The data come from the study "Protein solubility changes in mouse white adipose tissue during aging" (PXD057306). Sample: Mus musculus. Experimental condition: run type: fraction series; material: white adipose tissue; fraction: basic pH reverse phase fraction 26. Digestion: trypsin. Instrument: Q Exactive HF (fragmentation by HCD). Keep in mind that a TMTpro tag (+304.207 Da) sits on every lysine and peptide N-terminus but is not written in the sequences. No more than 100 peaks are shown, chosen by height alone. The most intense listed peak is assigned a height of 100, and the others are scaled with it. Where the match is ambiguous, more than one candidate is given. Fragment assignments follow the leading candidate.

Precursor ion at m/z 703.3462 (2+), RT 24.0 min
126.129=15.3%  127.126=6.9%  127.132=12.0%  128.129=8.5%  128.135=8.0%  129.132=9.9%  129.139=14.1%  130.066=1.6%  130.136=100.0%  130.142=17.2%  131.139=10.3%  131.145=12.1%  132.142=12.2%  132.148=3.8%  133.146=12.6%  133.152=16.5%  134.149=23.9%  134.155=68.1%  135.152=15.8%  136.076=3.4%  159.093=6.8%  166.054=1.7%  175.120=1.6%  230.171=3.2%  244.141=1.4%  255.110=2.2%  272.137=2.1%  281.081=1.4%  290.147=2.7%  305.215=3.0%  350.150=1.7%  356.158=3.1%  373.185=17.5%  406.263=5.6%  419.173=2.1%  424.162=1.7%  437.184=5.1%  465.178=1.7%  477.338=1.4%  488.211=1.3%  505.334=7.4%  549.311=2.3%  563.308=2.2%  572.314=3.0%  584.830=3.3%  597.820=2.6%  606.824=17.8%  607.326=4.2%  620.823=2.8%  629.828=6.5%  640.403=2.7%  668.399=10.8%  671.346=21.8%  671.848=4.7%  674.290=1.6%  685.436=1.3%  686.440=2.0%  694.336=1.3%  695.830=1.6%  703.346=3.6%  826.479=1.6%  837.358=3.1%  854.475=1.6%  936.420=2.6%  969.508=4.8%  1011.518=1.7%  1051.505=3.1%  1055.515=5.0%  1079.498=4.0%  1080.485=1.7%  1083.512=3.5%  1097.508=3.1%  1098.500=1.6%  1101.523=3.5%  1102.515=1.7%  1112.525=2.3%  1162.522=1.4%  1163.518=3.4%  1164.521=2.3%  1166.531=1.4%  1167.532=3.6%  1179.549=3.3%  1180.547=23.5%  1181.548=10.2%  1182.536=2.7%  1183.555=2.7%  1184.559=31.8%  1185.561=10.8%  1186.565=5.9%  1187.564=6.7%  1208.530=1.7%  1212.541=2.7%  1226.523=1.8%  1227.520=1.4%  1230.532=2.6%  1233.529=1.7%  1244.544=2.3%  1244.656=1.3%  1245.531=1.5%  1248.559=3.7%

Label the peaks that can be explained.
126.13 = tag reporter; 127.13 = tag reporter; 127.13 = tag reporter; 128.13 = tag reporter; 128.14 = tag reporter; 129.13 = tag reporter; 129.14 = tag reporter; 130.14 = tag reporter; 130.14 = tag reporter; 131.14 = tag reporter; 131.15 = tag reporter; 132.14 = tag reporter; 132.15 = tag reporter; 133.15 = tag reporter; 133.15 = tag reporter; 134.15 = tag reporter; 134.16 = tag reporter; 135.15 = tag reporter; 136.08 = imm Y; 159.09 = imm W; 166.05 = y1; 281.08 = y2; 305.22 = intact tag; 373.19 = y3-CH4SO; 406.26 = b1; 419.17 = y3-H2O; 437.18 = y3; 477.34 = a2; 488.21 = y4-CH4SO; 505.33 = b2; 563.31 = b6^2+; 620.82 = b7^2+; 640.40 = a3; 668.40 = b3; 671.35 = parent-CH4SO^2+; 671.85 = parent-CH4SO^2+ isotope; 674.29 = y5-CH4SO; 694.34 = parent-H2O^2+; 703.35 = parent^2+; 826.48 = a4; 837.36 = y6-CH4SO; 854.48 = b4; 936.42 = y7-CH4SO; 969.51 = b5

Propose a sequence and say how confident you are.
1. TVYWDRDM[Oxidation] (firm)

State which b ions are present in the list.
b1, b2, b3, b4, b5, b6 and b7.

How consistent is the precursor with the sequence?
The calculated m/z is 703.3407, so the error is +7.8 ppm.

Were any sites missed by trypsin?
The missed-cleavage count is 1, with no cut after R6.

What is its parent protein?
Beta-2-microglobulin (B2m, P01887), residues 112 to 119.